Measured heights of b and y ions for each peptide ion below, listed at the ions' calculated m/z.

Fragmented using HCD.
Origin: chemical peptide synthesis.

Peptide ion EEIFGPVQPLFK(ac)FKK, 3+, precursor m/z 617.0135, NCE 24
665.898 / 9999 (y11^2) | 739.432 / 9599 (y12^2) |
637.387 / 3601 (y10^2) | 795.974 / 2700 (y13^2) |
949.587 / 1899 (y7) | 259.092 / 1400 (b2) |
372.177 / 400 (b3) | 475.297 / 400 (y7^2) |
1077.646 / 300 (y8) | 860.495 / 200 (y14^2) |
539.326 / 100 (y8^2)

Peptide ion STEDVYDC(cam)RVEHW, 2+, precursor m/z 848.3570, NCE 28
746.312 / 9999 (b12^2) | 1164.489 / 8998 (y8) |
433.157 / 8100 (b4) | 342.156 / 7499 (y2) |
1354.558 / 7001 (b11) | 886.399 / 6401 (y6) |
1001.426 / 4499 (y7) | 632.282 / 4299 (y9^2) |
754.317 / 3899 (y11^2) | 189.087 / 3000 (b2) |
532.225 / 2800 (b5) | 689.796 / 2800 (y10^2) |
1378.584 / 1999 (y10) | 1263.557 / 1899 (y9) |
804.841 / 1500 (y12^2) | 582.748 / 1400 (y8^2) |
1225.515 / 1300 (b10) | 471.199 / 1200 (y3) |
1507.627 / 1100 (y11) | 318.130 / 900 (b3) |
726.368 / 900 (y5) | 1126.447 / 900 (b9) |
205.097 / 800 (y1) | 810.315 / 800 (b7) |
1491.617 / 800 (b12) | 443.703 / 600 (y6^2) |
570.267 / 600 (y4) | 695.288 / 500 (b6) |
677.783 / 400 (b11^2) | 501.217 / 200 (y7^2) |
613.261 / 200 (b10^2) | 563.727 / 100 (b9^2)

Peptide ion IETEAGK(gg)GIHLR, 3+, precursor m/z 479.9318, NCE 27
598.331 / 9999 (y10^2) | 662.852 / 5000 (y11^2) |
243.134 / 3501 (b2) | 483.286 / 3501 (y8^2) |
595.367 / 2400 (y5) | 425.262 / 1600 (y3) |
447.767 / 1300 (y7^2) | 547.807 / 1300 (y9^2) |
965.564 / 1300 (y8) | 894.527 / 1000 (y7) |
175.119 / 700 (y1) | 288.203 / 600 (y2) |
419.256 / 400 (y6^2) | 344.182 / 300 (b3) |
538.346 / 300 (y4) | 601.283 / 300 (b6) |
837.505 / 300 (y6) | 298.187 / 100 (y5^2)

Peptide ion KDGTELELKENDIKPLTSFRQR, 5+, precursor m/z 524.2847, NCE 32
502.785 / 9999 (y8^2) | 566.833 / 1000 (y9^2) |
686.833 / 1000 (b12^2) | 577.988 / 900 (y14^3) |
335.526 / 800 (y8^3) | 615.683 / 600 (y15^3) |
415.919 / 500 (y10^3) | 454.259 / 500 (y7^2) |
531.241 / 400 (b5) | 802.431 / 400 (y13^2) |
175.119 / 300 (y1) | 378.224 / 300 (y9^3) |
397.717 / 300 (y6^2) | 535.290 / 300 (y13^3) |
644.325 / 300 (b6) | 658.697 / 300 (y16^3) |
696.392 / 300 (y17^3) | 737.910 / 300 (y12^2) |
244.129 / 200 (b2) | 492.276 / 200 (y12^3) |
739.406 / 200 (y18^3) | 773.368 / 200 (b7) |
886.452 / 200 (b8) | 629.320 / 100 (b11^2) |
680.888 / 100 (y11^2)

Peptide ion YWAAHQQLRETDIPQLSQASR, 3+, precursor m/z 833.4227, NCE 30
1075.059 / 9999 (y19^2) | 886.474 / 7060 (y8) |
750.355 / 6030 (b12^2) | 1004.022 / 5439 (y17^2) |
1039.541 / 5000 (y18^2) | 935.492 / 4707 (y16^2) |
350.150 / 3676 (b2) | 443.741 / 3530 (y8^2) |
999.558 / 3530 (y9) | 421.187 / 2206 (b3) |
806.897 / 2059 (b13^2) | 871.463 / 1911 (y15^2) |
548.279 / 1323 (y5) | 661.363 / 1323 (y6) |
789.421 / 882 (y7) | 175.119 / 735 (y1) |
629.283 / 735 (b5) | 1168.099 / 588 (y20^2) |
1499.703 / 588 (b12) | 492.224 / 441 (b4) |
757.342 / 441 (b6) | 1612.787 / 441 (b13) |
461.247 / 294 (y4) | 885.400 / 294 (b7) |
919.453 / 294 (b15^2) | 1114.585 / 294 (y10) |
1344.675 / 294 (y12)

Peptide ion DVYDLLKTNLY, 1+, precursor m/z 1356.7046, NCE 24
1175.631 / 9999 (b10) | 719.361 / 4199 (b6) |
948.504 / 3701 (b8) | 638.351 / 3100 (y5) |
1062.547 / 2700 (b9) | 606.277 / 2600 (b5) |
864.519 / 1300 (y7) | 847.456 / 1000 (b7) |
751.435 / 900 (y6) | 493.193 / 600 (b4) |
1142.609 / 600 (y9) | 1241.678 / 600 (y10) |
979.546 / 500 (y8)

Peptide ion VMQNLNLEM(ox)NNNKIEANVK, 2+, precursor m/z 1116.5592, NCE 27
1001.505 / 9999 (y17^2) | 560.304 / 9330 (y5) |
1419.690 / 9330 (y12) | 431.261 / 8666 (y4) |
1646.817 / 7997 (y14) | 1290.647 / 7333 (y11) |
937.475 / 6664 (y16^2) | 586.302 / 6000 (b5) |
360.224 / 5331 (y3) | 673.388 / 5331 (y6) |
813.429 / 5331 (b7) | 1043.506 / 5331 (b18^2) |
1672.815 / 4665 (b14) | 801.483 / 3332 (y7) |
823.912 / 3332 (y14^2) | 993.972 / 3332 (b17^2) |
1067.025 / 3332 (y18^2) | 1143.612 / 3332 (y10) |
1873.944 / 3332 (y16) | 473.218 / 2666 (b4) |
700.345 / 2666 (b6) | 942.471 / 2666 (b8) |
1801.857 / 2666 (b15) | 1872.894 / 2666 (b16)

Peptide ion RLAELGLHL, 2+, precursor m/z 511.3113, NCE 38
753.462 / 9999 (b7) | 640.378 / 8598 (b6) |
269.161 / 6098 (y2) | 470.272 / 2300 (b4) |
583.356 / 600 (b5) | 445.764 / 500 (b8^2) |
132.102 / 300 (y1) | 439.266 / 300 (y4) |
341.230 / 200 (b3) | 382.245 / 200 (y3) |
890.521 / 200 (b8)

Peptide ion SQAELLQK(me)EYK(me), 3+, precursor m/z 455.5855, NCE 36
324.192 / 9999 (y2) | 575.329 / 5400 (y9^2) |
475.289 / 5200 (y7^2) | 836.488 / 5200 (y6) |
216.098 / 4199 (b2) | 723.404 / 3798 (y5) |
418.747 / 3601 (y6^2) | 161.128 / 3501 (y1) |
595.345 / 3300 (y4) | 539.811 / 2800 (y8^2) |
949.572 / 2700 (y7) | 453.234 / 2400 (y3) |
362.205 / 1000 (y5^2) | 1078.614 / 300 (y8) |
298.176 / 200 (y4^2) | 287.135 / 100 (b3)

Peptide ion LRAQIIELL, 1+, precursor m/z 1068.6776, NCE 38
955.594 / 9999 (y8) | 341.230 / 5556 (b3) |
824.499 / 4646 (b7) | 270.192 / 2827 (b2) |
469.288 / 2221 (b4) | 582.372 / 1413 (b5) |
695.456 / 909 (b6) | 937.583 / 808 (b8)

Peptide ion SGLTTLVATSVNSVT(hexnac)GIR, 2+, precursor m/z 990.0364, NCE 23
672.393 / 9999 (b7) | 1307.680 / 8598 (y11) |
573.324 / 8398 (b6) | 743.430 / 6401 (b8) |
1236.643 / 6201 (y10) | 1135.595 / 5297 (y9) |
1406.749 / 4499 (y12) | 844.477 / 4399 (b9) |
949.495 / 4399 (y7) | 345.224 / 4299 (y3) |
1048.563 / 1800 (y8) | 359.193 / 1700 (b4) |
460.240 / 1400 (b5) | 649.352 / 1300 (y4) |
175.119 / 1200 (y1)

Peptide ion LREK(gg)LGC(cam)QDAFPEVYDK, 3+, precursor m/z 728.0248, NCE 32
750.367 / 9999 (y6) | 425.203 / 3300 (y3) |
897.435 / 3000 (y7) | 754.457 / 2199 (b5) |
524.271 / 1999 (y4) | 811.478 / 1899 (b6) |
1083.499 / 1800 (y9) | 375.687 / 1600 (y6^2) |
968.472 / 1600 (y8) | 262.140 / 1500 (y2) |
641.373 / 1400 (b4) | 147.113 / 1100 (y1) |
971.509 / 1100 (b7) | 607.801 / 1000 (b9^2) |
653.314 / 900 (y5) | 643.320 / 800 (b10^2) |
1214.595 / 600 (b9) | 270.192 / 500 (b2) |
399.235 / 500 (b3) | 486.258 / 500 (b7^2) |
550.287 / 500 (b8^2) | 716.854 / 500 (b11^2) |
1432.700 / 500 (b11) | 377.732 / 400 (b5^2) |
1285.632 / 400 (b10) | 406.243 / 300 (b6^2) |
1211.558 / 300 (y10) | 321.190 / 200 (b4^2) |
449.221 / 200 (y7^2) | 879.436 / 200 (b14^2) |
1099.568 / 200 (b8) | 606.283 / 100 (y10^2)